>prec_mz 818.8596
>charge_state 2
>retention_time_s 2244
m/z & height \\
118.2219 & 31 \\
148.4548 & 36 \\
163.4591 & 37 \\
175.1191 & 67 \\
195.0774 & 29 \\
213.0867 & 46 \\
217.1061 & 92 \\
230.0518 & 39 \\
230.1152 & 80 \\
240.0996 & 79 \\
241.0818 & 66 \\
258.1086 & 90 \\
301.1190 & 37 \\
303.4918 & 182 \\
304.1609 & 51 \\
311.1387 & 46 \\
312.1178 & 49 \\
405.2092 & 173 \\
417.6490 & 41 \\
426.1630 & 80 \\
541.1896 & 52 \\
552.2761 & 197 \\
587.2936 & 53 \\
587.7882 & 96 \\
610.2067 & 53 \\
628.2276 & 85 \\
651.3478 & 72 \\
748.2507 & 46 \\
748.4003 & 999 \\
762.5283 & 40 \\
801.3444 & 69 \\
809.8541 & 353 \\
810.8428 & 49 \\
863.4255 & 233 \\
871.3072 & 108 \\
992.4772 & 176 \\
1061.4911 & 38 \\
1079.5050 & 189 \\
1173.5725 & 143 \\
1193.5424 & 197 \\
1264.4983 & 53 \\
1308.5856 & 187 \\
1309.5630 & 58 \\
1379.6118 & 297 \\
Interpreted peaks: {"175.1191": "y1", "304.1609": "y2", "405.2092": "y3", "552.2761": "y4", "651.3478": "y5", "748.4003": "y6", "863.4255": "y7", "992.4772": "y8", "1079.5050": "y9", "1193.5424": "y10", "1308.5856": "y11", "1379.6118": "y12", "258.1086": "b2", "1061.4911": "y9-H2O", "240.0996": "b2-H2O", "241.0818": "b2-NH3", "311.1387": "b3-H2O", "312.1178": "b3-NH3", "426.1630": "b4-H2O", "541.1896": "b5-NH3", "628.2276": "b6-NH3", "871.3072": "b8-H2O", "230.1152": "a2", "809.8541": "precursor-H2O 2+", "213.0867": "internal DP"}
Candidates: {"QEADNSEDPVFTER": "99%"}
Modified residues: none; Molecular formula: C67H101N19O29; Calculated mass: 1635.7013 Da; Precursor error: +2.1 ppm; Matched intensity: 77%; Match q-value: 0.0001

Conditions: Material from Drosophila melanogaster was analysed. Experimental condition: material: cultured cells; medium: Schneider's Drosophila medium; time: 48 h. Protein cleavage by trypsin. MS/MS on Q Exactive HF, fragmentation by HCD.